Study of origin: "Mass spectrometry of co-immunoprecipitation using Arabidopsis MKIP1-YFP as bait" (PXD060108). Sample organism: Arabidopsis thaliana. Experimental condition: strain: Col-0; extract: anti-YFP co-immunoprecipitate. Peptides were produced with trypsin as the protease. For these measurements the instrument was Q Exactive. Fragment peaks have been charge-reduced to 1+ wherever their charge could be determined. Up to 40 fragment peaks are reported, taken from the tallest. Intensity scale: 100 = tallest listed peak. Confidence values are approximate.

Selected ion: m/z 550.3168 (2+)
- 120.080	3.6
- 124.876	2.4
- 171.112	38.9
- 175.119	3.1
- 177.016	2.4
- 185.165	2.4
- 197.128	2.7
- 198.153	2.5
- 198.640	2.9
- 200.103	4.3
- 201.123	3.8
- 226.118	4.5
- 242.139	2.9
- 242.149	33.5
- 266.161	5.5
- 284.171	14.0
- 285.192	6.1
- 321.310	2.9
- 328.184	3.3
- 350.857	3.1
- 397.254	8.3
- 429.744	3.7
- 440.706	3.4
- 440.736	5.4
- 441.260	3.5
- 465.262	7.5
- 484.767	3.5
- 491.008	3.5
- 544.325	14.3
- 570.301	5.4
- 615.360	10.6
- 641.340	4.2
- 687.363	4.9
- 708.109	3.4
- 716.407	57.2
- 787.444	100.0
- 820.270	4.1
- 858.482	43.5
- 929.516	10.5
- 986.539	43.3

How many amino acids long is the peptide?
Peptide length = 11 residues.

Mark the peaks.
{"y2 +HK": 284.171, "y3 +L": 397.254, "y4 +F": 544.325, "y5 +A": 615.360, "y6 +T": 716.407, "y7 +A": 787.444, "y8 +A": 858.482, "y8++": 429.744, "y9 +A": 929.516, "y9++": 465.262, "y10 +G": 986.539, "b2 +LG": 171.112, "b3 +A": 242.149, "y2-H2O": 266.161, "y10-H2O++": 484.767, "internal GAA": 200.103, "Imm-F": 120.080}

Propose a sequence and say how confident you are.
1. LGAAATAFLHK - 99%